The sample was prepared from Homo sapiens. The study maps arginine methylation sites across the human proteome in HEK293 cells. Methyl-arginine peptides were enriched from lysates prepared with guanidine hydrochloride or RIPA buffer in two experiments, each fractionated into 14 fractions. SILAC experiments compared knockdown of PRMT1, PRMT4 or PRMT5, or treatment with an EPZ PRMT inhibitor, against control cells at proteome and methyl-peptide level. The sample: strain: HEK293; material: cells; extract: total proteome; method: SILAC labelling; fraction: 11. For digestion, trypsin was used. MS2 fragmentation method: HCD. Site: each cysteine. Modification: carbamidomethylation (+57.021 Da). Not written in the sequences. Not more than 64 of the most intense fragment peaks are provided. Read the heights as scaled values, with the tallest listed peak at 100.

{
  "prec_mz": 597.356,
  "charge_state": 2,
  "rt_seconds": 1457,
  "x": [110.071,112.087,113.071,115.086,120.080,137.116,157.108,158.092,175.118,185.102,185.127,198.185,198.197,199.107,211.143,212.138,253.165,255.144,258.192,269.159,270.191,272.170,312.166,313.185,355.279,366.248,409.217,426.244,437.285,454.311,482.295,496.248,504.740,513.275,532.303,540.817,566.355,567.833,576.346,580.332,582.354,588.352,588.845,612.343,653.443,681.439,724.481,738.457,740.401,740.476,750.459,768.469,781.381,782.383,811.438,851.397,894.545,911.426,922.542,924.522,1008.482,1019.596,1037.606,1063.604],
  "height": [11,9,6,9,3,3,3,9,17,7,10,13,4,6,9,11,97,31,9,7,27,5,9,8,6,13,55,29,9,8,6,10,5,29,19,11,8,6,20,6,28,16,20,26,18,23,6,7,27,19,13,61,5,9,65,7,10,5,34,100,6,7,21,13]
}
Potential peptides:
  LRIAQVSPGPR 99%
Chemical formula: C52H92N18O14; Share of listed intensity explained: 78%; Source protein: Inner centromere protein (INCENP, Q9NQS7); Residues: 257-267; Taxon: Homo sapiens; Neutral mass: 1192.697 Da
Peak annotations: 924.522 = y9 | 253.165 = b2-NH3 | 811.438 = y8 | 768.469 = b7 | 409.217 = y4-NH3 | 922.542 = b9 | 255.144 = y2-NH3 | 513.275 = y5 | 426.244 = y4 | 740.401 = y7 | 270.191 = b2 | 612.343 = y6 | 681.439 = b6 | 588.845 = parent-NH3++ | 740.476 = a7 | 532.303 = y10-NH3++ | 653.443 = a6 | 175.118 = y1 | 588.352 = parent-H2O++ | 750.459 = b7-H2O | 1063.604 = y10-NH3 | 366.248 = b3-NH3 | 540.817 = y10++ | 894.545 = a9 | 185.127 = internal-IA | 496.248 = y5-NH3 | 312.166 = y3-NH3 | 112.087 = Imm-R-NH3 | 437.285 = b4-NH3 | 158.092 = y1-NH3 | 454.311 = b4 | 313.185 = internal-IAQ | 1019.596 = b10 | 355.279 = a3 | 272.170 = y2 | 157.108 = y1-H2O